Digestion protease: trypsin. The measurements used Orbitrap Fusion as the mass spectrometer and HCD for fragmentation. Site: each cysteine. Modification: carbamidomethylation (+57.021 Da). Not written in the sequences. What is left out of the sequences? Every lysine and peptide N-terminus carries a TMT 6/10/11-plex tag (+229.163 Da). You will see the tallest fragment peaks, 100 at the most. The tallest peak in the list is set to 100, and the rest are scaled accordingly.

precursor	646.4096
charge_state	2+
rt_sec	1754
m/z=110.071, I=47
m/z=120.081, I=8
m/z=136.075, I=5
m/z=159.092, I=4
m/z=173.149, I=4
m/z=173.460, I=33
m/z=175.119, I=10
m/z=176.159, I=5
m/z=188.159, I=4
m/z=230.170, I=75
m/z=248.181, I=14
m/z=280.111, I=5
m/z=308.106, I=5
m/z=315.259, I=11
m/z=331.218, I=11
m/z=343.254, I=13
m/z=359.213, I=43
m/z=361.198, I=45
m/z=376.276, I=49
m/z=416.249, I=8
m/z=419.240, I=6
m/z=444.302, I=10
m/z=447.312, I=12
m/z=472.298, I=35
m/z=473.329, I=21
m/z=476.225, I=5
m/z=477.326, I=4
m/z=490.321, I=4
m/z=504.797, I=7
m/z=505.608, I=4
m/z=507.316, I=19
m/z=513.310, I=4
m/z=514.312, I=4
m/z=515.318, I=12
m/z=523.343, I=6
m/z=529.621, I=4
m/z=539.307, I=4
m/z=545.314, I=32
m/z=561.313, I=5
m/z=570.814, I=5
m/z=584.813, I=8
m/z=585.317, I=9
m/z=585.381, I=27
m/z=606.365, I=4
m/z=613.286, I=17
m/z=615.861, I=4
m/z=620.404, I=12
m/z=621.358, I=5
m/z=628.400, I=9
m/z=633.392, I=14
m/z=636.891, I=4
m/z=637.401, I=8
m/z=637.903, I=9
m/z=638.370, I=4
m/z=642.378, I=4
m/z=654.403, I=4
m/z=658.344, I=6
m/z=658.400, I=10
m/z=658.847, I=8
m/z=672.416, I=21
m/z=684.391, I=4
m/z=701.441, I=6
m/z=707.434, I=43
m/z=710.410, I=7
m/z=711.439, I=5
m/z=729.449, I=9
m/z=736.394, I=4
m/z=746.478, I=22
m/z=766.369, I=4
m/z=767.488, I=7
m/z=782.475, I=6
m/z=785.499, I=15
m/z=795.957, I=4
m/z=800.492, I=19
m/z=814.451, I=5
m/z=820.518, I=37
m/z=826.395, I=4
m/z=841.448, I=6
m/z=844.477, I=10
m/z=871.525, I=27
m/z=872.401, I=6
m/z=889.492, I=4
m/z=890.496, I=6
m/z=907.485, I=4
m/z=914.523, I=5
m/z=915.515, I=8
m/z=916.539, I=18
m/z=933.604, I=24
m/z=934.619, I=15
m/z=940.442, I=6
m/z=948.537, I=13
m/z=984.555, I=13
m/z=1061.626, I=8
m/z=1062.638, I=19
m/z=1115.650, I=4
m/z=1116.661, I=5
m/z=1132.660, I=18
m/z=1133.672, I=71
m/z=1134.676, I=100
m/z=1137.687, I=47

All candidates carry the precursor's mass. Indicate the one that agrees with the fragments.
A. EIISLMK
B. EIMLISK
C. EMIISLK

A (EIISLMK). Compare the matched b and y ions: 12 for A, 6 for B and 4 for C.

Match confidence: 99%
Assignments:
mz,ion
230.170,tag ion
331.218,a1
359.213,b1
376.276,y1
444.302,a2
472.298,b2
507.316,y2
585.381,b3
620.404,y3
637.401,p-H2O²⁺
637.903,p-H2O²⁺ M+1
654.403,b4-H2O
672.416,b4
707.434,y4
767.488,b5-H2O
785.499,b5
820.518,y5
916.539,b6
933.604,y6